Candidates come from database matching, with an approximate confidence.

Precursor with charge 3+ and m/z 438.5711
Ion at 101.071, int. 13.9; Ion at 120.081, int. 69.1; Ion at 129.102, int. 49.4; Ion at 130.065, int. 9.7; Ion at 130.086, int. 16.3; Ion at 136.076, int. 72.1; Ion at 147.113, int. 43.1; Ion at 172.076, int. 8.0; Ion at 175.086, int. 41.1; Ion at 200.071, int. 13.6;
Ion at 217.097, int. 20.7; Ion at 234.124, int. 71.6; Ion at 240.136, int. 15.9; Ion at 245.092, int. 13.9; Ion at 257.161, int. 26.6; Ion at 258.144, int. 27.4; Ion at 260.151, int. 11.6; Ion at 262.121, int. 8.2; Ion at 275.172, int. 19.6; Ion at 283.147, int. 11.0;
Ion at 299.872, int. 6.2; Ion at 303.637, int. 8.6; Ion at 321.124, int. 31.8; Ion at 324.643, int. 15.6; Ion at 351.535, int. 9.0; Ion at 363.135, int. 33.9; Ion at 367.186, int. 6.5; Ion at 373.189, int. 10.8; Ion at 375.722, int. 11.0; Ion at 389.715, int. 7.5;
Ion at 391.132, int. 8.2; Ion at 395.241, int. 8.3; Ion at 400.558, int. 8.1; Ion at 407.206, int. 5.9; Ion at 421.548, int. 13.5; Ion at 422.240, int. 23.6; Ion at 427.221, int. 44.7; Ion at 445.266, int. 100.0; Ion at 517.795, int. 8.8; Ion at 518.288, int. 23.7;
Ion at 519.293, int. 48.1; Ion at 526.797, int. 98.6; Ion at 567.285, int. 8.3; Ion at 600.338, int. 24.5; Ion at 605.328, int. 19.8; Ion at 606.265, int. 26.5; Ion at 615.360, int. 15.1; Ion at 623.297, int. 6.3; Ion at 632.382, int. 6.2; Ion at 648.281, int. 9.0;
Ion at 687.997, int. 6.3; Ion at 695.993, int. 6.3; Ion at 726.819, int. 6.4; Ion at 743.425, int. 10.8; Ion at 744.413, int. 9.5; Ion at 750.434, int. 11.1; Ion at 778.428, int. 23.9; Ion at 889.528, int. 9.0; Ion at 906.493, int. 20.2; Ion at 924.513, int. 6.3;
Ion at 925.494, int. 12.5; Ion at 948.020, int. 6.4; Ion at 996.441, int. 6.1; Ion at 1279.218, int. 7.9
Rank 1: NFYTRLPFQK
ID confidence: near certain, 99%
Mods: none; Chemical formula: C63H92N16O15; Bonds covered: 8 of 9; Protein: Thyroglobulin (TG, P01266); Taxon: Homo sapiens; Neutral mass: 1312.691 Da; Residues the ladder does not order: T4-R5
Annotation: immonium Q (101.07); immonium F (120.08); y1-H2O (129.10); y1-NH3 (130.09); immonium Y (136.08); y1 (147.11); a2 (234.12); b2-NH3 (245.09); y2-H2O (257.16); y2-NH3 (258.14); y4(2+) (260.15); b2 (262.12); y2 (275.17); y8(3+) (351.54); internal PFQ (373.19); y9(3+) (400.56); y3 (422.24); y7(2+) (445.27); y8-H2O(2+) (517.80); y8-NH3(2+) (518.29); y4 (519.29); y8(2+) (526.80); y9(2+) (600.34); y5-NH3 (615.36); y5 (632.38); y7 (889.53)

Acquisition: Organism of origin: Homo sapiens. Protease used: trypsin. Peptide fragmentation: HCD.